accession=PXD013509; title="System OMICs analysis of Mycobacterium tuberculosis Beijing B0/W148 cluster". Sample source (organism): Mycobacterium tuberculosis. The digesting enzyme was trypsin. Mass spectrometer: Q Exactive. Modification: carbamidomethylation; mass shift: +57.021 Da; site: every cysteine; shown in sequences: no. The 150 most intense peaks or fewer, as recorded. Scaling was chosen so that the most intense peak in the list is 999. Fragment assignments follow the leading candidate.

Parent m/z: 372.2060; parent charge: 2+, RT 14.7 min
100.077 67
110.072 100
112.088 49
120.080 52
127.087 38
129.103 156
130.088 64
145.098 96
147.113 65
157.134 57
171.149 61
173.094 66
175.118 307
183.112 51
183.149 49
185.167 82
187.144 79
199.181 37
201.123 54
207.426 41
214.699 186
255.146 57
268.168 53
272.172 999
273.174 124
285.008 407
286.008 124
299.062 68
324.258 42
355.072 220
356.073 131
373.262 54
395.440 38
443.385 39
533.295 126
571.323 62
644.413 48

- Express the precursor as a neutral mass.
  Applying (m/z − 1.00728) × 2 yields 742.397 Da.

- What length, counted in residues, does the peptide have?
  Residues: 7.

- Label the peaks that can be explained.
  imm(R-NH3): 112.088
a2: 145.098
b2: 173.094
y1: 175.118
y2-NH3: 255.146
b3-H2O: 268.168
y2: 272.172
y2 isotope: 273.174
y5: 571.323

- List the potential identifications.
  - ATLADPR (fairly confident)

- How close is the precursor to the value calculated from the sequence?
  The expected m/z is 372.2060, making the error +0.1 ppm.

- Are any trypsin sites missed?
  Zero.

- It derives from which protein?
  Large ribosomal subunit protein uL23 (rplW, P9WHB9), residues 2 to 8.